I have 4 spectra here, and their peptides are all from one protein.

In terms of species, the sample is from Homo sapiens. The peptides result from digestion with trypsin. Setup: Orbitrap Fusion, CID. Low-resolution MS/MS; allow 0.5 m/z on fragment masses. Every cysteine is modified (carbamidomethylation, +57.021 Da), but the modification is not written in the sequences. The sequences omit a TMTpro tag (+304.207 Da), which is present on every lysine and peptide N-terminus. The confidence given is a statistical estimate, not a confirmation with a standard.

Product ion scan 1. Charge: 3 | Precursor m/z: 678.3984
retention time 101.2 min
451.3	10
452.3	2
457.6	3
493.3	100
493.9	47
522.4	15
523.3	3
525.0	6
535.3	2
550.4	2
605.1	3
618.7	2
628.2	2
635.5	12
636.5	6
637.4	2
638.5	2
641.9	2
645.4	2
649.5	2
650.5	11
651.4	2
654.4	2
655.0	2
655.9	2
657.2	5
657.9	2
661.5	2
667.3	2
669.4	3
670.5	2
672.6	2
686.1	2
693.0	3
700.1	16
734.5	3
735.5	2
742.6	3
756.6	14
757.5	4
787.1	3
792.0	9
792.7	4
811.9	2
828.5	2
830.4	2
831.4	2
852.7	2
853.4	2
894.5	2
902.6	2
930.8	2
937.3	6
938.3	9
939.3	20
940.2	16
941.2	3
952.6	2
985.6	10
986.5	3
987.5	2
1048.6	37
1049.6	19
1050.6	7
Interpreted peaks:
493.3,b7++
1048.6,y7
1049.6,y7 isotope
700.1,b11++
522.4,y2
756.6,b12++
635.5,y3
650.5,b10++
451.3,y1
985.6,b7
792.0,b13++
636.5,y3 isotope
525.0,y7++
986.5,b7 isotope
523.3,y2 isotope
787.1,y13++
734.5,y4
669.4,b4-NH3
452.3,y1 isotope
670.5,b4-NH3 isotope
735.5,y4 isotope
Proposed sequence: RPGAALDPGCVLAK - 0.99

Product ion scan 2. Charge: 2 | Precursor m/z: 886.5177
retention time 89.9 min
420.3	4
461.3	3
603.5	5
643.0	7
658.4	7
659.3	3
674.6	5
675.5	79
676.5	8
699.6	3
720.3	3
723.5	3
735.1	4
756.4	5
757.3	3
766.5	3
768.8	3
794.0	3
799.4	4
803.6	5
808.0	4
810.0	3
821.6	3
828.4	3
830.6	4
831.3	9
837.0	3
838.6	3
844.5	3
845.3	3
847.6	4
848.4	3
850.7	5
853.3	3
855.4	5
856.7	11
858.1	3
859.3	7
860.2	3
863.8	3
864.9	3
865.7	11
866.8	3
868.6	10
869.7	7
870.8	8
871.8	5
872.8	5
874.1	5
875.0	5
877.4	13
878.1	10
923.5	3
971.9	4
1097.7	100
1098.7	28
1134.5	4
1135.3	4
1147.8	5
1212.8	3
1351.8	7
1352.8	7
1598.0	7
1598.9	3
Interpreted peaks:
1097.7,y9
675.5,b3
1098.7,y9 isotope
877.4,precursor-H2O++
676.5,b3 isotope
658.4,b3-NH3
1598.0,b11
1147.8,b7
1212.8,y10
461.3,b1
659.3,b3-NH3 isotope
1598.9,b11 isotope
Proposed sequence: RVDPVYIHLAER - 0.99

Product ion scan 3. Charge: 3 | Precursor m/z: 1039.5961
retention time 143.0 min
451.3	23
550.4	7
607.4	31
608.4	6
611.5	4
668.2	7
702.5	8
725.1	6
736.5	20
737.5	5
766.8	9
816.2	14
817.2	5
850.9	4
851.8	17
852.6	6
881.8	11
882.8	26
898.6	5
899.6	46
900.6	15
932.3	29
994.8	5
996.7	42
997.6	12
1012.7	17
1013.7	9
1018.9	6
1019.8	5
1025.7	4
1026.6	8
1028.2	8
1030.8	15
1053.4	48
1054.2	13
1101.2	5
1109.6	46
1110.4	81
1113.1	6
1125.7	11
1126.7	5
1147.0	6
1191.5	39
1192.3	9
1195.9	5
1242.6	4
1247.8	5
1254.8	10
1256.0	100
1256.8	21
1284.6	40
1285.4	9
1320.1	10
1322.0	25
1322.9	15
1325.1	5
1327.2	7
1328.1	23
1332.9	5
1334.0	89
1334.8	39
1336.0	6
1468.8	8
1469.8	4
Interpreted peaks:
1256.0,b20++
1334.0,b22++
1053.4,b17++
899.6,y5
1109.6,b18++
996.7,b16++
1284.6,b21++
1191.5,b19++
607.4,y3
932.3,b15++
882.8,b14++
451.3,y1
736.5,y4
1012.7,y6
900.6,y5 isotope
816.2,b13-H2O++
1125.7,y7
1254.8,y8
1013.7,y6 isotope
1468.8,y10
702.5,b4
550.4,y2
668.2,b10++
608.4,y3 isotope
725.1,b11++
1126.7,y7 isotope
737.5,y4 isotope
611.5,b9++
1469.8,y10 isotope
Proposed sequence: GQVLPAHTLLNTVDVELIYEGVK - 0.99

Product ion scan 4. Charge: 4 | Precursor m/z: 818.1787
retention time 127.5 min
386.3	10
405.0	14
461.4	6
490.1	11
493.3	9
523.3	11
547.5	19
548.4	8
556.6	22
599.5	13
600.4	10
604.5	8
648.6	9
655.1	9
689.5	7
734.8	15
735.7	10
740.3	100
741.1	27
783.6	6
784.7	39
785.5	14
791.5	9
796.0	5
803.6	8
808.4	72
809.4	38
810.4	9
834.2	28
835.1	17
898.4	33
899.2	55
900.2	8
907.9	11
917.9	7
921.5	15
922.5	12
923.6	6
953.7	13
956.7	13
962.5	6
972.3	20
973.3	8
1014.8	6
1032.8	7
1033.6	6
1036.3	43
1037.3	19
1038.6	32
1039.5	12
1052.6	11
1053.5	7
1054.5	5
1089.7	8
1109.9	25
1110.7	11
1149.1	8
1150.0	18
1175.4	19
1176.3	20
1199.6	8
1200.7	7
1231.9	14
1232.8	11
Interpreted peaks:
808.4,y7
1036.3,b12++
784.7,b8++
809.4,y7 isotope
898.4,b10++
834.2,b9++
1109.9,b13++
972.3,b11++
1175.4,b14++
547.5,b4++
921.5,y8
405.0,y7++
1231.9,b15++
1052.6,y9
490.1,b3++
523.3,y4
386.3,y3
655.1,b6++ or y16+++
604.5,b5++
1199.6,y10
1200.7,y10 isotope
1053.5,y9 isotope
461.4,y8++
Proposed sequence: QLKDNTCVVEFQFMLPTSHPNR - 0.99

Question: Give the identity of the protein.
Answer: Acetyl-CoA carboxylase 1 (ACACA, Q13085).